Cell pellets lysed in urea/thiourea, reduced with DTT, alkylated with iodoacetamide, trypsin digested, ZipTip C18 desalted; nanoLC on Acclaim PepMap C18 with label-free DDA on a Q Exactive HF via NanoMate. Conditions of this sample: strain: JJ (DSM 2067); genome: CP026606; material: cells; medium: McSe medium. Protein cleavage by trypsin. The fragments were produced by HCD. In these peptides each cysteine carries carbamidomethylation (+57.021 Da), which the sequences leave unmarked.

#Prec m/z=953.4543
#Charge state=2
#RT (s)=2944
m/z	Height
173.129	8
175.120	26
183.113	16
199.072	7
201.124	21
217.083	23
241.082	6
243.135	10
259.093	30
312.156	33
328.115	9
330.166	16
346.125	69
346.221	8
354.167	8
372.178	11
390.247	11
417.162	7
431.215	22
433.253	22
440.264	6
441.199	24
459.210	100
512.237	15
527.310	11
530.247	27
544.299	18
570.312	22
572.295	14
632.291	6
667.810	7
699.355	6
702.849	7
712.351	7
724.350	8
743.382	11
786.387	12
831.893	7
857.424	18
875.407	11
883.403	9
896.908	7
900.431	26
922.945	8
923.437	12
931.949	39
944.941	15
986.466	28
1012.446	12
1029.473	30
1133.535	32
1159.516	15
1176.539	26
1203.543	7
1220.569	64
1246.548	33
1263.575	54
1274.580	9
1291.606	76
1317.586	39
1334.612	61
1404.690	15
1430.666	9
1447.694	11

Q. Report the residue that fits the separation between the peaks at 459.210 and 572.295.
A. A residue mass of 113.084, that of leucine or isoleucine (L/I), matches the observed gap of 113.085.

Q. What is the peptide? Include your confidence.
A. ISEEIASFENSEHSK[+43.0058]R [fairly confident]

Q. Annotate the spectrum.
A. 173.129 -> a2, 175.120 -> y1, 183.113 -> b2-H2O, 199.072 -> int. SE-H2O, 201.124 -> b2, 217.083 -> int. SE, 241.082 -> int. EE-H2O, 243.135 -> int. EI, 259.093 -> int. EE, 312.156 -> b3-H2O, 328.115 -> int. SEE-H2O, 330.166 -> b3, 346.125 -> int. SEE, 346.221 -> y2, 354.167 -> int. EEI-H2O, 372.178 -> int. EEI, 431.215 -> a4, 433.253 -> y3, 441.199 -> b4-H2O, 459.210 -> b4, 544.299 -> a5, 570.312 -> y4, 572.295 -> b5, 632.291 -> y10++, 667.810 -> y11++, 699.355 -> y5, 712.351 -> b7-H2O, 724.350 -> y12++, 786.387 -> y6, 883.403 -> y7-NH3, 896.908 -> y15++, 900.431 -> y7, 944.941 -> precursor-NH3++, 1012.446 -> y8-NH3, 1029.473 -> y8, 1159.516 -> y9-NH3, 1176.539 -> y9, 1246.548 -> y10-NH3, 1263.575 -> y10, 1317.586 -> y11-NH3, 1334.612 -> y11, 1430.666 -> y12-NH3, 1447.694 -> y12